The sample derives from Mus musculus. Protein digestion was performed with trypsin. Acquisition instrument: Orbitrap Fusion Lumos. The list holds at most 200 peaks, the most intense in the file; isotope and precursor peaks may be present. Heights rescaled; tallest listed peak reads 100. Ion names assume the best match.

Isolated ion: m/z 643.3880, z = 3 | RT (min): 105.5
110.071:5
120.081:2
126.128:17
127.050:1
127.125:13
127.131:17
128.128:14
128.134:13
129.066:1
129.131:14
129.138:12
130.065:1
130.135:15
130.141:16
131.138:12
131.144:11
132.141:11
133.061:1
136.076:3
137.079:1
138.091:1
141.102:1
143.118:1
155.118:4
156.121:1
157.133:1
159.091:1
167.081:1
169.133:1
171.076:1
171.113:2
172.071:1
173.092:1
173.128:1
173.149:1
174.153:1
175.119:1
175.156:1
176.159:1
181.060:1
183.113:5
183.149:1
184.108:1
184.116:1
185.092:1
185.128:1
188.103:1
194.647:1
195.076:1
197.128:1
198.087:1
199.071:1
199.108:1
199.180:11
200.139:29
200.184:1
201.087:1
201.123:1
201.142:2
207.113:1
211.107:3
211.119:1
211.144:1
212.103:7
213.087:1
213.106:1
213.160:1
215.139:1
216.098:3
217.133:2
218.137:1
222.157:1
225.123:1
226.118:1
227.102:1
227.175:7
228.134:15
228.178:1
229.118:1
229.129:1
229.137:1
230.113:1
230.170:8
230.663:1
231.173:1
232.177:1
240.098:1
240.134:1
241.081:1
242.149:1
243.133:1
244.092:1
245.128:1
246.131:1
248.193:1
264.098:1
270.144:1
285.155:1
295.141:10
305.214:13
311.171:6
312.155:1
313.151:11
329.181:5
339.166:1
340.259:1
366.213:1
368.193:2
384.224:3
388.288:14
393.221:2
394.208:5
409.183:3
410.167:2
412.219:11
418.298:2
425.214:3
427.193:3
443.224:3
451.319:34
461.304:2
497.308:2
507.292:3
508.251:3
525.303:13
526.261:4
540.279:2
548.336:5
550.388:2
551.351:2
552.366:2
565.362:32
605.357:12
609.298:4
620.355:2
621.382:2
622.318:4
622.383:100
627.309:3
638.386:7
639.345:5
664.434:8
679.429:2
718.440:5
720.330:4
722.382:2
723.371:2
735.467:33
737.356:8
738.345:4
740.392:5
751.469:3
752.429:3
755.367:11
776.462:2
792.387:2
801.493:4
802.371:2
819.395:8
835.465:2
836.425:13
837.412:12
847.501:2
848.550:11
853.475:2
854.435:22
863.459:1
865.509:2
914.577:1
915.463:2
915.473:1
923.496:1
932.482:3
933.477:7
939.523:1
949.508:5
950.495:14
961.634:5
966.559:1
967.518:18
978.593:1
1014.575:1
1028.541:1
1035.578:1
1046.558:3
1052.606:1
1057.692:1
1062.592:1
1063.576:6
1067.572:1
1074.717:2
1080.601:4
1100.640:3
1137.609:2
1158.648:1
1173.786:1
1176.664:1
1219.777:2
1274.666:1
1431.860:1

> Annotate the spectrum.
451.319 (y1) | 565.362 (y2) | 622.383 (y3) | 735.467 (y4) | 848.550 (y5) | 961.634 (y6) | 1074.717 (y7) | 1173.786 (y8) | 228.134 (b2) | 329.181 (b3) | 443.224 (b4) | 540.279 (b5) | 755.367 (b7) | 854.435 (b8) | 967.518 (b9) | 1080.601 (b10) | 548.336 (y2-NH3) | 605.357 (y3-NH3) | 718.440 (y4-NH3) | 1057.692 (y7-NH3) | 211.107 (b2-NH3) | 311.171 (b3-H2O) | 312.155 (b3-NH3) | 425.214 (b4-H2O) | 737.356 (b7-H2O) | 738.345 (b7-NH3) | 836.425 (b8-H2O) | 837.412 (b8-NH3) | 949.508 (b9-H2O) | 950.495 (b9-NH3) | 1062.592 (b10-H2O) | 1063.576 (b10-NH3) | 1176.664 (b11-NH3) | 200.139 (a2) | 939.523 (a9) | 1052.606 (a10) | 143.118 (IG-CO internal) | 171.113 (IG internal) | 172.071 (GN internal) | 173.128 (TV-CO internal) | 183.113 (TV-H2O internal) | 184.108 (NP-CO internal) | 188.103 (TN-CO internal) | 197.128 (LT-H2O internal) | 198.087 (TN-H2O internal) | 199.180 (II-CO internal) | 201.123 (TV internal) | 212.103 (NP internal) | 213.160 (VI internal) | 215.139 (LT internal) | 216.098 (TN internal) | 227.175 (II internal) | 285.155 (IGN internal) | 295.141 (TNP-H2O internal) | 313.151 (TNP internal) | 340.259 (IIL internal) | 412.219 (PNTV internal) | 427.193 (TNPN internal) | 525.303 (PNTVI internal) | 638.386 (PNTVII internal) | 305.214 (cleaved tag) | 126.128 (reporter ion) | 127.125 (reporter ion) | 127.131 (reporter ion) | 128.128 (reporter ion) | 128.134 (reporter ion) | 129.131 (reporter ion) | 129.138 (reporter ion) | 130.135 (reporter ion) | 130.141 (reporter ion) | 131.138 (reporter ion) | 131.144 (reporter ion) | 132.141 (reporter ion) | 184.116 (TV-H2O internal M+1) | 200.184 (II-CO internal M+1) | 213.106 (NP internal M+1) | 228.178 (II internal M+1)

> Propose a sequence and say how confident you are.
* NLTNPNTVIILIGNK(+304.21) (99%)

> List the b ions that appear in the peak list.
b2, b3, b4, b5, b7, b8, b9 and b10.